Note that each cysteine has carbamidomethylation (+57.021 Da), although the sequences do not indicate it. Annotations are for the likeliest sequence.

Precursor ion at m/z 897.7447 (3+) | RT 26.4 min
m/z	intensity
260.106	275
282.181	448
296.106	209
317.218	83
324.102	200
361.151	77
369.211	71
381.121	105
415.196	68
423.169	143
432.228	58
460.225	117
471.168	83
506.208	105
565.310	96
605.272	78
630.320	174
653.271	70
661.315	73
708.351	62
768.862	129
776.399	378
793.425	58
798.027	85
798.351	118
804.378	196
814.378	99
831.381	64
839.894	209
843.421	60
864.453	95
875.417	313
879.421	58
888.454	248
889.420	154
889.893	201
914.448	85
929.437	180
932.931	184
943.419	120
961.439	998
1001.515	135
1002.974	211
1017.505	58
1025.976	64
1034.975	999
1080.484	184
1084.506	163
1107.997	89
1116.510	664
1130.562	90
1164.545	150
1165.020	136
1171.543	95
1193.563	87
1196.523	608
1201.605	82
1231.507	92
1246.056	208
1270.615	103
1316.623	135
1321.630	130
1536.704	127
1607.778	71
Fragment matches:
  260.106 VC internal
  282.181 b3-H2O
  296.106 CY-CO internal
  324.102 CY internal
  423.169 VCY internal
  432.228 a4
  460.225 b4
  471.168 CYF internal
  605.272 b5-H2O
  661.315 y12(2+)
  768.862 y14(2+)
  804.378 y15(2+)
  814.378 y7
  831.381 y16-NH3(2+)
  839.894 y16(2+)
  843.421 y17-CH4SO(2+)
  875.417 y17(2+)
  879.421 y8-CH4SO
  929.437 y19-CH4SO(2+)
  932.931 y18(2+)
  943.419 y8
  961.439 y19(2+)
  1002.974 y20-CH4SO(2+)
  1025.976 y20-H2O(2+)
  1034.975 y20(2+)
  1080.484 y9
  1084.506 y21-CH4SO(2+)
  1107.997 y21-NH3(2+)
  1116.510 y21(2+)
  1193.563 y10
  1196.523 y22(2+)
  1246.056 y23(2+)
  1321.630 y12
  1536.704 y14
ID: VTVCYFGDAAASQGALHETFNM(ox)ASK (99%)
Modified residues: oxidation on M22
Molecular formula: C116H175N31O39S2
Error: +0.7 ppm
Intensity explained: 69%
Bonds covered: 15 of 24
Precursor neutral mass: 2690.212 Da

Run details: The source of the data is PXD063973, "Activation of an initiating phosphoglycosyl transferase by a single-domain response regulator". Sample from Myxococcus xanthus DK 1622. Sample conditions: strain: DK1622 background; material: cells. Proteolytic enzyme: trypsin. Spectra were recorded on Orbitrap Exploris 480 using HCD fragmentation.